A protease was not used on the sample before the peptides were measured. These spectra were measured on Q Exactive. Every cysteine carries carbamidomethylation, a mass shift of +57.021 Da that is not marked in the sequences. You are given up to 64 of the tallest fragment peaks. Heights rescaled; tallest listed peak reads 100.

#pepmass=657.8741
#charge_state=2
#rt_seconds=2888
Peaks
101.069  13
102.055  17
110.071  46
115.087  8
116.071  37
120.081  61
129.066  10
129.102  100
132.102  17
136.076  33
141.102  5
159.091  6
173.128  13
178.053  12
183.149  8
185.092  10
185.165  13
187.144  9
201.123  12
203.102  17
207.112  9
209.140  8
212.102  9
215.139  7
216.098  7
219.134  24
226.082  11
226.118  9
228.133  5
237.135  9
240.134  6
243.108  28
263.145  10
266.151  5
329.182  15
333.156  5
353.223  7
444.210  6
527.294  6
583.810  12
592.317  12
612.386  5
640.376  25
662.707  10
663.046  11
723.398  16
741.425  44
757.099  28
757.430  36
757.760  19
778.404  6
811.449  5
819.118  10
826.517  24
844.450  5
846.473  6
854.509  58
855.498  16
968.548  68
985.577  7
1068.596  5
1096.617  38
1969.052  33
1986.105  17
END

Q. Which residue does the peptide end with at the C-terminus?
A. Leucine or isoleucine (L/I)

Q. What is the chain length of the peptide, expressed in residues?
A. It contains 12 residues.

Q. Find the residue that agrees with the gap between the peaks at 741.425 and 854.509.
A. Delta = 113.084; match: leucine or isoleucine (L/I) (residue mass 113.084).

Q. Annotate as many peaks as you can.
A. 132.102 [y1]; 219.134 [y2]; 129.066 [b2]; 527.294 [b5]; 640.376 [b6]; 741.425 [b7]; 854.509 [b8]; 968.548 [b9]; 1096.617 [b10]; 201.123 [y2-18]; 329.182 [y3-18]; 444.210 [y4-17]; 583.810 [b11-17^2]; 101.069 [a2]; 612.386 [a6]; 826.517 [a8]; 102.055 [imm E]

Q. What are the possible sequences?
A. AGIREITINQSL
Conf.: 99%